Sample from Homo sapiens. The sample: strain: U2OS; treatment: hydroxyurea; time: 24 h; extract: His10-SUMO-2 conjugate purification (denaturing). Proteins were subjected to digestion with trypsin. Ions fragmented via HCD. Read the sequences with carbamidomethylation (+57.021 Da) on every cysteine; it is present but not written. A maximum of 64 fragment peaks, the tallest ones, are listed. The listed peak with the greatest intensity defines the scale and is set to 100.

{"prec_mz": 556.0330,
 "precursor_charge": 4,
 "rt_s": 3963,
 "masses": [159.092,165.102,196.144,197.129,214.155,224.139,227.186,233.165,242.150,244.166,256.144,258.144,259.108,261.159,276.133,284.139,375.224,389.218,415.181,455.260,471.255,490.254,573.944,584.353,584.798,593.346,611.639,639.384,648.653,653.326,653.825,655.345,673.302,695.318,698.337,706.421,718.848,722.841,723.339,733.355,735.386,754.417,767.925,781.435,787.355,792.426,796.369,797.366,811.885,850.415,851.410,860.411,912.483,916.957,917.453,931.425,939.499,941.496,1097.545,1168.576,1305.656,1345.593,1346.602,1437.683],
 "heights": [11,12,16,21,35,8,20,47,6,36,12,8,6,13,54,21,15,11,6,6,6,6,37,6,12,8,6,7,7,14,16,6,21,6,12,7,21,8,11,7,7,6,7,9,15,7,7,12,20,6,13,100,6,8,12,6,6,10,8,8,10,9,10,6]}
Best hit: IFQIPWMHAARHGWDVEK
Match confidence: very high
Elemental formula: C104H149N29O24S; Calculated monoisotopic mass: 2220.1051 Da; Precursor error: -1.0 ppm; Intensity explained: 60%; Organism: Homo sapiens; Observed mass: 2220.103 Da
Identified fragments: 159.092 immonium W, 214.155 internal QI-28, 233.165 a2, 242.150 internal QI, 256.144 internal PW-28, 258.144 y2-18, 261.159 b2, 276.133 internal FQ, 284.139 internal PW, 375.224 y3, 389.218 b3, 415.181 internal PWM, 490.254 y4, 573.944 y14^3+, 584.798 y10^2+, 611.639 y15^3+, 653.326 y11^2+, 653.825 y11^2+ 13C, 718.848 y12^2+, 733.355 y6, 811.885 y13^2+, 851.410 y14-18^2+, 860.411 y14^2+, 916.957 y15^2+, 917.453 y15^2+ 13C, 1097.545 y9, 1168.576 y10, 1305.656 y11